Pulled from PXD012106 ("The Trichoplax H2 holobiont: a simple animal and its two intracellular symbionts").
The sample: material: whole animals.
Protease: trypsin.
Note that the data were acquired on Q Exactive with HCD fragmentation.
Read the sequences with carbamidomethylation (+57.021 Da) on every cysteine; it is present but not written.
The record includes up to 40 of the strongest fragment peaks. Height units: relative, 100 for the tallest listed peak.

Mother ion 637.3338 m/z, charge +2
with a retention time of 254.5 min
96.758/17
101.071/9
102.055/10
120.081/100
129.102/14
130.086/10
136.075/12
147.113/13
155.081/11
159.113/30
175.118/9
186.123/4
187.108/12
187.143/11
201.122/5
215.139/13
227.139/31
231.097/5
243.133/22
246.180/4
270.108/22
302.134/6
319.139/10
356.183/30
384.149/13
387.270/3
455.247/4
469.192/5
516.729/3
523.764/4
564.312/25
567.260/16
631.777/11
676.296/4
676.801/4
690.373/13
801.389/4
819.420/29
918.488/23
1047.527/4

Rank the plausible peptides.
[Acetyl]-ALEVESTDVIR
Posterior probability: 99%

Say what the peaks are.
y1 = 175.118, y3 = 387.270, y6 = 690.373, y7 = 819.420, y8 = 918.488, y9 = 1047.527, b2 = 227.139, b3 = 356.183, b4 = 455.247, Imm-E = 102.055

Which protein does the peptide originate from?
WD40 repeat-containing protein SMU1 (TRIADDRAFT_52324, B3RHZ1, Trichoplax adhaerens), residues 2 to 12.

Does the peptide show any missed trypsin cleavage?
Missed sites: 0.

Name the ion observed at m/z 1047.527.
m/z 1047.527, ion y9, the last 9 residues (EVESTDVIR), charge 1+.

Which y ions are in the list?
y1, y3, y6, y7, y8 and y9.